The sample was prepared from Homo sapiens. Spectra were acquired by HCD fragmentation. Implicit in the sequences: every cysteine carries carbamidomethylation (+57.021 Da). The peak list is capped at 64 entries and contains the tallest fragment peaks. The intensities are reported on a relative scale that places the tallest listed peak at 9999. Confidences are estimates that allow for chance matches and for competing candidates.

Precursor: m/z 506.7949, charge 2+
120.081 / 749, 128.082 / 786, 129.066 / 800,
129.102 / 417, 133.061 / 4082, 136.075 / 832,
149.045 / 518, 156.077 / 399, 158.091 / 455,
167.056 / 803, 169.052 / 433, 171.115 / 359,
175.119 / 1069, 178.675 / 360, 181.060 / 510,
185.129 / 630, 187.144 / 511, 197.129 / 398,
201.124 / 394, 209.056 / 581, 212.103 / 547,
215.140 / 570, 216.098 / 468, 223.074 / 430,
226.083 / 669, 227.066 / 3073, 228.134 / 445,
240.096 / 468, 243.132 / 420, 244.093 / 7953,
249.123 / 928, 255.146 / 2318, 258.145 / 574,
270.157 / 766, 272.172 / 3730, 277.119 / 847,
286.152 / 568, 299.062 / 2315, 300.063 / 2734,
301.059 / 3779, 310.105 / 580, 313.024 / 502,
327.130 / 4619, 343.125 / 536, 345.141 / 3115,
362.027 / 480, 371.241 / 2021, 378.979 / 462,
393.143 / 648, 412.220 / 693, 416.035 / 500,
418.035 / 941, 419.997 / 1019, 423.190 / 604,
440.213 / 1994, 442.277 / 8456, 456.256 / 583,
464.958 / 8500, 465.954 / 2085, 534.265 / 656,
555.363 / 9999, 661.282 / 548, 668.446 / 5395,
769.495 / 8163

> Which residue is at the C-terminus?
The residue is arginine (R).

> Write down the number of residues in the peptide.
Length: 9 residues.

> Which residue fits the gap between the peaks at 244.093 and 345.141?
The gap amounts to 101.048; the matching residue is threonine (T) at residue mass 101.048.

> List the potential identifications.
1. DQTLIAVPR: 99%

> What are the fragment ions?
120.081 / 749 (?), 128.082 / 786 (?), 129.066 / 800 (?),
129.102 / 417 (?), 133.061 / 4082 (?), 136.075 / 832 (?),
149.045 / 518 (?), 156.077 / 399 (?), 158.091 / 455 (y1-NH3),
167.056 / 803 (?), 169.052 / 433 (?), 171.115 / 359 (internal-AV),
175.119 / 1069 (y1), 178.675 / 360 (?), 181.060 / 510 (?),
185.129 / 630 (internal-IA), 187.144 / 511 (internal-TL-CO), 197.129 / 398 (internal-VP),
201.124 / 394 (?), 209.056 / 581 (?), 212.103 / 547 (?),
215.140 / 570 (internal-TL), 216.098 / 468 (a2), 223.074 / 430 (?),
226.083 / 669 (b2-H2O), 227.066 / 3073 (b2-NH3), 228.134 / 445 (?),
240.096 / 468 (?), 243.132 / 420 (?), 244.093 / 7953 (b2),
249.123 / 928 (?), 255.146 / 2318 (y2-NH3), 258.145 / 574 (?),
270.157 / 766 (?), 272.172 / 3730 (y2), 277.119 / 847 (?),
286.152 / 568 (?), 299.062 / 2315 (?), 300.063 / 2734 (?),
301.059 / 3779 (?), 310.105 / 580 (?), 313.024 / 502 (?),
327.130 / 4619 (b3-H2O), 343.125 / 536 (?), 345.141 / 3115 (b3),
362.027 / 480 (?), 371.241 / 2021 (y3), 378.979 / 462 (?),
393.143 / 648 (?), 412.220 / 693 (?), 416.035 / 500 (?),
418.035 / 941 (?), 419.997 / 1019 (?), 423.190 / 604 (?),
440.213 / 1994 (b4-H2O), 442.277 / 8456 (y4), 456.256 / 583 (?),
464.958 / 8500 (?), 465.954 / 2085 (?), 534.265 / 656 (?),
555.363 / 9999 (y5), 661.282 / 548 (?), 668.446 / 5395 (y6),
769.495 / 8163 (y7)

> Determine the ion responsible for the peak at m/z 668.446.
m/z 668.446 is identified as y6, representing the last 6 residues (LIAVPR), charge 1+.

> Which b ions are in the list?
b2 and b3.